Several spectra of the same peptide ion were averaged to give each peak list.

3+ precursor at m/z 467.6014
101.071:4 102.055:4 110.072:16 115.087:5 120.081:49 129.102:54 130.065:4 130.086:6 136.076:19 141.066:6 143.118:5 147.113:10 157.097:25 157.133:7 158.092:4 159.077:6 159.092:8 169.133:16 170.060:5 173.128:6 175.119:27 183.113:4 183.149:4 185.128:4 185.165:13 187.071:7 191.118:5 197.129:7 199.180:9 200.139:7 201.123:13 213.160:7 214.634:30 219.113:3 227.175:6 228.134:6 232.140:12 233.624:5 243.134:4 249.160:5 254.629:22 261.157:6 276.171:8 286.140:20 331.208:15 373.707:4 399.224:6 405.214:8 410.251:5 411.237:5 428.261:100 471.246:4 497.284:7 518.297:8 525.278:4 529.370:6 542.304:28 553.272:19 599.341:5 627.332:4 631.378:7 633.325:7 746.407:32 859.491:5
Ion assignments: 102.06 is immonium E, 120.08 is immonium F, 129.10 is int. VG-CO, 157.10 is int. VG, 158.09 is y1-NH3, 169.13 is int. PV-CO, 175.12 is y1, 197.13 is int. PV, 199.18 is int. IL-CO, 200.14 is int. IN-CO, 214.63 is y4(2+), 227.18 is int. IL, 228.13 is int. IN, 232.14 is y2, 243.13 is int. EI, 276.17 is b2, 331.21 is y3, 373.71 is b6(2+), 405.21 is b3, 410.25 is y4-H2O, 411.24 is y4-NH3, 428.26 is y4, 471.25 is int. EILD, 518.30 is b4, 525.28 is y5-NH3, 542.30 is y5, 631.38 is b5, 746.41 is b6, 859.49 is b7
Plausible peptides:
1) FKEILDINPVGR [firm, 99%]
Elemental formula: C64H105N17O18 | Share of listed intensity explained: 64% | Cleavages seen: 10 of 11 | From protein: Glycolate oxidase subunit GlcD (glcD, P0AEP9) | Taxon: Escherichia coli

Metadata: The sample material stems from Escherichia coli. Fragmentation = HCD.